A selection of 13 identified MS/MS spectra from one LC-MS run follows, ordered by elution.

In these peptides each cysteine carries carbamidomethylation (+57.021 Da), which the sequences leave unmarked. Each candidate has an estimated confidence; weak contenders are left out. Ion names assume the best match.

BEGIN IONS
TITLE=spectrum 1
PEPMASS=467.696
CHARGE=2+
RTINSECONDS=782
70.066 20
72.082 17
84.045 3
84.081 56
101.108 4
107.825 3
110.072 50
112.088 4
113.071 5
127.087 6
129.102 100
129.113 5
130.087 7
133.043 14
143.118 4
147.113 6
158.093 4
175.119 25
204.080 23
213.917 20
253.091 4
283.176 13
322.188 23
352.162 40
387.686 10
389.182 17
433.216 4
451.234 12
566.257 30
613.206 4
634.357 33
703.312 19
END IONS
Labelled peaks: 175.119 y1, 322.188 y2, 451.234 y3, 566.257 y4, 703.312 y5, 352.162 y5^2+, 387.686 y6^2+, 613.206 b5, 158.093 y1-NH3, 433.216 y3-H2O, 133.043 a1, 204.080 a2, 253.091 internal HD, 84.045 immonium E-H2O, 110.072 immonium H, 112.088 immonium R-NH3, 129.113 immonium R
Match: CAHDEFR, probability 99%

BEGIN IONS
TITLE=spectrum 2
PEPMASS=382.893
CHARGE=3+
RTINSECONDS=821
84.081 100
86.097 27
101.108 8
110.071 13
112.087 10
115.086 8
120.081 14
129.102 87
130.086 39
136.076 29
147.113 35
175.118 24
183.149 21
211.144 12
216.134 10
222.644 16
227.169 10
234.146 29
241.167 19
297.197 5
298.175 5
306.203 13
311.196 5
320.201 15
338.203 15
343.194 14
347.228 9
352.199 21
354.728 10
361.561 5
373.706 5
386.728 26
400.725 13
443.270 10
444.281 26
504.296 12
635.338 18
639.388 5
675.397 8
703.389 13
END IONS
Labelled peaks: 147.113 y1, 234.146 y2, 347.228 y3, 444.281 y4, 222.644 y4^2+, 703.389 b6, 352.199 b6^2+, 400.725 b7^2+, 129.102 y1-H2O, 130.086 y1-NH3, 216.134 y2-H2O, 639.388 b6-CH4SO, 343.194 b6-H2O^2+, 675.397 a6, 361.561 prec-CH4SO^3+, 298.175 internal PLS, 84.081 immonium K-NH3, 86.097 immonium L/I, 101.108 immonium K, 112.087 immonium R-NH3
Match: RKLM(+15.99)SAPLSK, probability 90%

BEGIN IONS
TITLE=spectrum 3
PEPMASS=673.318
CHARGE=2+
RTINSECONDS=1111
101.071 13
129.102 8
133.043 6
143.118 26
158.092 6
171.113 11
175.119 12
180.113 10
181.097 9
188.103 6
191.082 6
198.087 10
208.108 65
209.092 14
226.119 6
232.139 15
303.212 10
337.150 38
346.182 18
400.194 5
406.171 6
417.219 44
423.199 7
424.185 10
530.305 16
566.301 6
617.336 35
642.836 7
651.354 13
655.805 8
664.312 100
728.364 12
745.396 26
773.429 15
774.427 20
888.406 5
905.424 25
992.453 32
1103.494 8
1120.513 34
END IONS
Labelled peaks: 175.119 y1, 232.139 y2, 346.182 y3, 417.219 y4, 530.305 y5, 617.336 y6, 745.396 y7, 905.424 y8, 992.453 y9, 1120.513 y10, 226.119 b2, 158.092 y1-NH3, 400.194 y4-NH3, 728.364 y7-NH3, 888.406 y8-NH3, 1103.494 y10-NH3, 208.108 b2-H2O, 209.092 b2-NH3, 337.150 b3-NH3, 423.199 b4-H2O, 424.185 b4-NH3, 101.071 a1, 664.312 prec-H2O^2+, 133.043 immonium C(cam)
Match: QPQSCQSIANGR, probability 99%

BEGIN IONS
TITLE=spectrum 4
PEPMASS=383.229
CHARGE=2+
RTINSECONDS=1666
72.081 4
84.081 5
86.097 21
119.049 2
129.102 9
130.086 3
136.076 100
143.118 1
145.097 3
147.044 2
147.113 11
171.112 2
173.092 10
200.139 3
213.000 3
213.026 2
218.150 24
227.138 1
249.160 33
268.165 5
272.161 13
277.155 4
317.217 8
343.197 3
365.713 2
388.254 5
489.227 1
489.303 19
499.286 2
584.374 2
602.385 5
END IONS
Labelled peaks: 147.113 y1, 218.150 y2, 317.217 y3, 388.254 y4, 489.303 y5, 602.385 y6, 277.155 b2, 129.102 y1-H2O, 130.086 y1-NH3, 200.139 y2-H2O, 584.374 y6-H2O, 249.160 a2, 143.118 internal AV-CO, 145.097 internal TA-CO, 171.112 internal AV, 173.092 internal TA, 272.161 internal TAV, 343.197 internal TAVA, 72.081 immonium V, 84.081 immonium K-NH3, 86.097 immonium L/I, 136.076 immonium Y
Match: YLTAVAK, probability 99%

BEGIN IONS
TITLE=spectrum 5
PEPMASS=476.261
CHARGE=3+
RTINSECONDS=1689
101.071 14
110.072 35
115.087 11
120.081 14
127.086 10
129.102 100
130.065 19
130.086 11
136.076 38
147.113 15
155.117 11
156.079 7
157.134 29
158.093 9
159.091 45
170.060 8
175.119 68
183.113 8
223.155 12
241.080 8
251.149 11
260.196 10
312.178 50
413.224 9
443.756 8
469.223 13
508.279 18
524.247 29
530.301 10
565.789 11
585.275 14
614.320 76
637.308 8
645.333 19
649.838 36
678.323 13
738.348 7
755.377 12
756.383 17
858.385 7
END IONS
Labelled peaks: 175.119 y1, 443.756 y7^2+, 508.279 y8^2+, 565.789 y9^2+, 614.320 y10^2+, 649.838 y11^2+, 158.093 y1-NH3, 183.113 b2-NH3, 469.223 b8-H2O^2+
Match: KAPDEERELALR, probability 99%

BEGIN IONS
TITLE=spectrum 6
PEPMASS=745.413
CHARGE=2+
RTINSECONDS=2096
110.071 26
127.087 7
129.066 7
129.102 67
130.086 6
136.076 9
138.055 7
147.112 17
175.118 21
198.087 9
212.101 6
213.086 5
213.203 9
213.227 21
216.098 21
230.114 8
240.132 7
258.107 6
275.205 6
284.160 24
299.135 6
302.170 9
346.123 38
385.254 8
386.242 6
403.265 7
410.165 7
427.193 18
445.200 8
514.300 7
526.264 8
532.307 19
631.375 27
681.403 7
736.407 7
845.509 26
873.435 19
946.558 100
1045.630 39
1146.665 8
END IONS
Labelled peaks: 147.112 y1, 275.205 y2, 403.265 y3, 532.307 y4, 631.375 y5, 845.509 y7, 946.558 y8, 1045.630 y9, 1146.665 y10, 129.066 b2, 230.114 b3, 445.200 b5, 129.102 y1-H2O, 130.086 y1-NH3, 385.254 y3-H2O, 386.242 y3-NH3, 514.300 y4-H2O, 212.101 b3-H2O, 427.193 b5-H2O, 526.264 b6-H2O, 736.407 prec-H2O^2+, 198.087 internal TN-H2O, 216.098 internal TN, 258.107 internal EQ, 284.160 internal TVT-H2O, 302.170 internal TVT
Match: AGTNTVTTLVEQKK, probability 99%

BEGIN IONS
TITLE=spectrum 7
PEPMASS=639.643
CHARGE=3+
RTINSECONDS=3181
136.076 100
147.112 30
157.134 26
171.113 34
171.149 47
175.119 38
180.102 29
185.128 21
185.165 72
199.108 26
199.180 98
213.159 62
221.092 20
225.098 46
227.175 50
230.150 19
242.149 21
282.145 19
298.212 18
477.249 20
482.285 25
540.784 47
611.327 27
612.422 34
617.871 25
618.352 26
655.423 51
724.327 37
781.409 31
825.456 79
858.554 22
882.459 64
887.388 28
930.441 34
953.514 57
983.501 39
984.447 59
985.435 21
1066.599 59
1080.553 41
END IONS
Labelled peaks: 147.112 y1, 477.249 y4, 930.441 y8, 227.175 b2, 298.212 b3, 199.180 a2
Match: LIALSCDDVTSHQGWSK, probability 90%
Probable co-eluting peptide: VILQTLEGHLR/2 at m/z 639.88, with 175.119 y1, 213.159 b2, 482.285 y4, 611.327 y5, 825.456 y7, 953.514 y8, 1066.599 y9

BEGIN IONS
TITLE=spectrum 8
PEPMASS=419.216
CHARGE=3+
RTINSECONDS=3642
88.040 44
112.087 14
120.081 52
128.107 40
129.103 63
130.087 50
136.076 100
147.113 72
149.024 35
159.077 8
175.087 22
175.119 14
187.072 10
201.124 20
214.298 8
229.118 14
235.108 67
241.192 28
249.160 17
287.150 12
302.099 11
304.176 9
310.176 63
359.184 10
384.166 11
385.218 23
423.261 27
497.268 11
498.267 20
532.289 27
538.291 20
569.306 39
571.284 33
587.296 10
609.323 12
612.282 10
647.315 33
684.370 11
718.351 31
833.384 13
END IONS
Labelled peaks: 147.113 y1, 310.176 y2, 423.261 y3, 538.291 y4, 609.323 y5, 497.268 y8^2+, 532.289 b4, 647.315 b5, 718.351 b6, 833.384 b7, 129.103 y1-H2O, 130.087 y1-NH3, 88.040 a1, 235.108 a2, 159.077 internal DA-CO, 187.072 internal DA, 201.124 internal LD-CO, 229.118 internal LD, 302.099 internal DAD, 304.176 internal FR, 385.218 internal RLD, 112.087 immonium R-NH3, 120.081 immonium F, 136.076 immonium Y
Match: DFRLDADLYK, probability 99%

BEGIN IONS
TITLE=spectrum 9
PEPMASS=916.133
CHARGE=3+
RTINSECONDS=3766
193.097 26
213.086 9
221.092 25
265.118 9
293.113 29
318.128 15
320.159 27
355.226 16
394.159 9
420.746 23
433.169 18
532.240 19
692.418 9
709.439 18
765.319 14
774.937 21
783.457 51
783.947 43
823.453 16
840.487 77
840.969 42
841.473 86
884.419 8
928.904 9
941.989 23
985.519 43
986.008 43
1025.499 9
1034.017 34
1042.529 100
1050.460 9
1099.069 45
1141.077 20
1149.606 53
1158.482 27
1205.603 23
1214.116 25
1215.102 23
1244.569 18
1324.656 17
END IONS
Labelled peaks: 709.439 y6, 355.226 y6^2+, 840.487 y7, 420.746 y7^2+, 783.457 y13^2+, 840.969 y14^2+, 941.989 y16^2+, 985.519 y17^2+, 1042.529 y18^2+, 1099.069 y19^2+, 1149.606 y20^2+, 1214.116 y21^2+, 320.159 b3, 692.418 y6-NH3, 823.453 y7-NH3, 774.937 y13-NH3^2+, 1034.017 y18-NH3^2+, 1141.077 y20-NH3^2+, 1205.603 y21-NH3^2+, 532.240 b5-H2O, 193.097 internal GY-CO, 221.092 internal GY, 265.118 internal YE-CO, 293.113 internal YE, 394.159 internal YET
Match: VGYETINSSDDQILKQDMPPALRR, probability 90%

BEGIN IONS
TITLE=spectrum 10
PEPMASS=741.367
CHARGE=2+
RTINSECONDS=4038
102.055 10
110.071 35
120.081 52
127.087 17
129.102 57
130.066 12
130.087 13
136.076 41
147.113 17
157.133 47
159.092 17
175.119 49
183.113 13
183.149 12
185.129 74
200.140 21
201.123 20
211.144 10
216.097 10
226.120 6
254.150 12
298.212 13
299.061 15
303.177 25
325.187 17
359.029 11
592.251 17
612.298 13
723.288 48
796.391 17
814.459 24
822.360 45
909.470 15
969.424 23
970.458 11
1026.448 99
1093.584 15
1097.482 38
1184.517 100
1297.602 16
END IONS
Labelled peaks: 175.119 y1, 303.177 y2, 592.251 y4, 723.288 y5, 822.360 y6, 969.424 y7, 1026.448 y8, 1097.482 y9, 1184.517 y10, 1297.602 y11, 185.129 b2, 298.212 b3, 157.133 a2, 183.113 internal IS-H2O, 201.123 internal IS, 216.097 internal SAG, 102.055 immonium E, 120.081 immonium F
Match: ALISAGFVMCEQR, probability 99%

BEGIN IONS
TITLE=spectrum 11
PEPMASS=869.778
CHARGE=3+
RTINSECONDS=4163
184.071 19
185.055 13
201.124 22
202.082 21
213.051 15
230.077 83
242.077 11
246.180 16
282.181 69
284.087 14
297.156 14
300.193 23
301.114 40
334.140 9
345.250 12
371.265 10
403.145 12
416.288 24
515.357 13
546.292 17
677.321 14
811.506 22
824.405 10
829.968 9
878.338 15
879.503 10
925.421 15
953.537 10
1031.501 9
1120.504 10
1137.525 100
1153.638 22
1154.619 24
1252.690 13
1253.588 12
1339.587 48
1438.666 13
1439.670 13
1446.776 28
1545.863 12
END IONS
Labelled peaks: 246.180 y2, 345.250 y3, 416.288 y4, 515.357 y5, 811.506 y8, 1153.638 y11, 1252.690 y12, 1446.776 y14, 1545.863 y15, 829.968 y16^2+, 879.503 y17^2+, 230.077 b2, 301.114 b3, 213.051 b2-NH3, 284.087 b3-NH3, 202.082 a2, 297.156 internal PAQ, 334.140 internal DAF, 403.145 internal DATD
Match: NDATDDAFVIVGHVNNNPAQVAVVK, probability 99%

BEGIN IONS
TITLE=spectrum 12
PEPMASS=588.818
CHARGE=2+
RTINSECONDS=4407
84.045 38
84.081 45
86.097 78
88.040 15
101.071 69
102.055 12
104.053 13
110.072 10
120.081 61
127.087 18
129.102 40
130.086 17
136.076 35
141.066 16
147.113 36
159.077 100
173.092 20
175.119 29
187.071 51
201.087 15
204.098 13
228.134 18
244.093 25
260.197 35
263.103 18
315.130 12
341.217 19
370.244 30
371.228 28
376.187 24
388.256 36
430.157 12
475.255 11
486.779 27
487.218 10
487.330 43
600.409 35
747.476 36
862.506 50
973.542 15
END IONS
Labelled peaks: 147.113 y1, 260.197 y2, 388.256 y3, 600.409 y5, 747.476 y6, 862.506 y7, 187.071 b2, 315.130 b3, 430.157 b4, 129.102 y1-H2O, 130.086 y1-NH3, 370.244 y3-H2O, 371.228 y3-NH3, 973.542 y8-NH3, 486.779 y8-H2O^2+, 88.040 a1, 159.077 a2, 228.134 internal VQ, 244.093 internal QD, 263.103 internal DF, 341.217 internal LVQ, 376.187 internal DFL, 475.255 internal DFLV, 84.045 immonium Q-NH3, 84.081 immonium K-NH3, 86.097 immonium L/I, 101.071 immonium Q, 120.081 immonium F
Match: DAQDFLVQLK, probability 99%

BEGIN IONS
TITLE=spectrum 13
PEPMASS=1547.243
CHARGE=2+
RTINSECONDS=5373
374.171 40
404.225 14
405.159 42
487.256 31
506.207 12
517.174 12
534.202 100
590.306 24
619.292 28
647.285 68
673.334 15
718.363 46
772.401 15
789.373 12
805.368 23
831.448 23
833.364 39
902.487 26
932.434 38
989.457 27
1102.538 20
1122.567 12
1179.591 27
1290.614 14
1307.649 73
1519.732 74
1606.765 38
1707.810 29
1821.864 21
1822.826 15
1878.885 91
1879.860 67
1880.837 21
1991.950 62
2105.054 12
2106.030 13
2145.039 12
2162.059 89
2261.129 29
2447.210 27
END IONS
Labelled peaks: 404.225 y3, 590.306 y4, 718.363 y6, 831.448 y7, 902.487 y8, 1122.567 y10, 1179.591 y11, 1307.649 y12, 1519.732 y14, 1606.765 y15, 1707.810 y16, 1821.864 y17, 1878.885 y18, 1991.950 y19, 2105.054 y20, 2162.059 y21, 2261.129 y22, 2447.210 y23, 405.159 b3, 534.202 b4, 647.285 b5, 833.364 b6, 932.434 b7, 989.457 b8, 1102.538 b9, 1290.614 y12-NH3, 2145.039 y21-NH3, 506.207 a4, 619.292 a5, 805.368 a6, 374.171 internal PFE, 487.256 internal PFEI, 673.334 internal PFEIW, 772.401 internal PFEIWV
Match: CPFEIWVGILGNTSPDQGGYALGAWQTR, probability 99%

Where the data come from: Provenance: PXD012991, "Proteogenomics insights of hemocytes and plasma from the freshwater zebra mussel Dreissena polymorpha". The sample is from Dreissena polymorpha. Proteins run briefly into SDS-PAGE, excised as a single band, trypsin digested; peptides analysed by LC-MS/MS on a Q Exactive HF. Proteins were subjected to digestion with trypsin.